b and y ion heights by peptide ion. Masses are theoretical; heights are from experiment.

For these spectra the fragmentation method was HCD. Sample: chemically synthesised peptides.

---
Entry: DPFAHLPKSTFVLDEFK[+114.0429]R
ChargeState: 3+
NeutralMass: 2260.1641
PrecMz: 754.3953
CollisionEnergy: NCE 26
peak_mz: [1580.843, 1340.700, 1241.631, 1167.616, 1094.563, 1044.033, 1025.049, 1020.547, 951.515, 921.479, 915.997, 906.483, 849.430, 847.467, 808.395, 790.925, 784.909, 727.396, 693.368, 681.336, 678.351, 670.854, 621.319, 568.251, 564.325, 547.785, 510.777, 461.243, 453.745, 431.193, 417.257, 360.155, 213.087, 175.119]
height: [43, 53, 53, 149, 64, 74, 96, 351, 170, 967, 393, 64, 74, 181, 999, 308, 170, 298, 361, 330, 64, 372, 181, 128, 149, 64, 64, 106, 32, 159, 74, 149, 64, 85]
assignment: ["y12", "b12", "b11", "y8", "b10", "b17^2", "y16^2", "y7", "y15^2", "y6", "y14^2", "b8", "b15^2", "y13^2", "y5", "y12^2", "b14^2", "b13^2", "y4", "b6", "y10^2", "b12^2", "b11^2", "b5", "y3", "b10^2", "y7^2", "y6^2", "b8^2", "b4", "y2", "b3", "b2", "y1"]

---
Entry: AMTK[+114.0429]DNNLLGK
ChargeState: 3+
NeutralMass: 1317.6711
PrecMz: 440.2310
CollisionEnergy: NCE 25
peak_mz: [889.383, 773.415, 658.388, 624.324, 586.790, 558.804, 544.345, 508.280, 430.302, 317.218, 204.134, 203.085, 159.113, 147.113]
height: [70, 290, 70, 110, 30, 999, 100, 210, 230, 559, 569, 210, 30, 200]
assignment: ["b7", "y7", "y6", "y10^2", "b10^2", "y9^2", "y5", "y8^2", "y4", "y3", "y2", "b2", "y3^2", "y1"]

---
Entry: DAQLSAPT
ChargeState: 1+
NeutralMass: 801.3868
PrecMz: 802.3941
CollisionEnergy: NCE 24
peak_mz: [616.330, 586.283, 515.246, 488.271, 428.214, 375.187, 315.130, 288.155, 217.118]
height: [15, 999, 166, 45, 242, 15, 106, 30, 91]
assignment: ["y6", "b6", "b5", "y5", "b4", "y4", "b3", "y3", "y2"]

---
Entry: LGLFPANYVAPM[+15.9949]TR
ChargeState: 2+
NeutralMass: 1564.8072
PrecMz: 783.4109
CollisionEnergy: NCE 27
peak_mz: [1282.625, 1135.556, 1046.567, 1038.504, 975.530, 967.467, 876.461, 853.424, 713.398, 698.358, 690.360, 641.816, 591.292, 568.282, 528.318, 520.255, 431.265, 284.197, 171.113]
height: [50, 999, 30, 90, 20, 130, 30, 130, 20, 10, 250, 370, 280, 669, 20, 250, 110, 509, 30]
assignment: ["y11", "y10", "b10", "y9", "b9", "y8", "b8", "y7", "b7", "y12^2", "y6", "y11^2", "y5", "y10^2", "b5", "y4", "b4", "b3", "b2"]

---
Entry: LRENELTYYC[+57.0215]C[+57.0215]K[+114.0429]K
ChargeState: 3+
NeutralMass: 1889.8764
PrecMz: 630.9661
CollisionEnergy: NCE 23
peak_mz: [1136.486, 1035.439, 1019.516, 872.375, 856.452, 755.405, 709.312, 642.321, 625.289, 568.747, 549.281, 518.223, 510.261, 436.691, 428.730, 355.160, 147.113]
height: [430, 430, 569, 859, 609, 360, 999, 340, 669, 310, 320, 390, 220, 230, 190, 120, 210]
assignment: ["y7", "y6", "b8", "y5", "b7", "b6", "y4", "b5", "y8^2", "y7^2", "y3", "y6^2", "b8^2", "y5^2", "b7^2", "y4^2", "y1"]